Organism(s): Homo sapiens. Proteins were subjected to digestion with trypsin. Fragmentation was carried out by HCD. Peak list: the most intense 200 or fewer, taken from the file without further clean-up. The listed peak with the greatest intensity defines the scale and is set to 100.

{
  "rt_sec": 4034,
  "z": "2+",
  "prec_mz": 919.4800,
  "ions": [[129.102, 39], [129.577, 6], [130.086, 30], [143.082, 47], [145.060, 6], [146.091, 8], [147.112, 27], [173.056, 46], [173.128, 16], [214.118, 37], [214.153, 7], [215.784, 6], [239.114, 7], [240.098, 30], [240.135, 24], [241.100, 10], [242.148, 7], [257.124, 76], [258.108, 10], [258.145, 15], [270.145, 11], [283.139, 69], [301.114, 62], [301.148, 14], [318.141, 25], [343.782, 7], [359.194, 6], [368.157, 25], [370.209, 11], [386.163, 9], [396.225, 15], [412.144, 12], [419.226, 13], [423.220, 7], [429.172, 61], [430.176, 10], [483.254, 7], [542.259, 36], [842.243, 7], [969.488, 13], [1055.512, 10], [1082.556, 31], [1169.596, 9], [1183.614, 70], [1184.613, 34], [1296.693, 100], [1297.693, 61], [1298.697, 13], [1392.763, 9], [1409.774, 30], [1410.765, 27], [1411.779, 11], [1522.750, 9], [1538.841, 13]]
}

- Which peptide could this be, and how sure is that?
  1. (+43.01)-EQQILTLFRENFEK (0.99)

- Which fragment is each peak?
  m/z 147.11: y1
m/z 423.22: y3
m/z 969.49: y7
m/z 1082.56: y8
m/z 1183.61: y9
m/z 1296.69: y10
m/z 1409.77: y11
m/z 173.06: b1
m/z 301.11: b2
m/z 429.17: b3
m/z 542.26: b4
m/z 129.10: y1-H2O
m/z 130.09: y1-NH3
m/z 258.15: y2-H2O
m/z 1392.76: y11-NH3
m/z 412.14: b3-NH3
m/z 145.06: a1
m/z 214.15: int QI-CO
m/z 242.15: int QI
m/z 257.12: int QQ
m/z 370.21: int QQI
m/z 430.18: b3 isotope
m/z 1184.61: y9 isotope
m/z 1297.69: y10 isotope
m/z 1298.70: y10 2nd isotope
m/z 1410.77: y11 isotope
m/z 1411.78: y11 2nd isotope

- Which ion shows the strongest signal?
  m/z 1296.693 corresponds to y10, i.e. the last 10 residues (LTLFRENFEK), charge 1+.

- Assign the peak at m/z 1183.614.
  Ion: y9. m/z: 1183.614. Corresponds to the last 9 residues (TLFRENFEK), charge 1+.

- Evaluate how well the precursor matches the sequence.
  The calculated value is m/z 919.4758, and the resulting error is +4.6 ppm.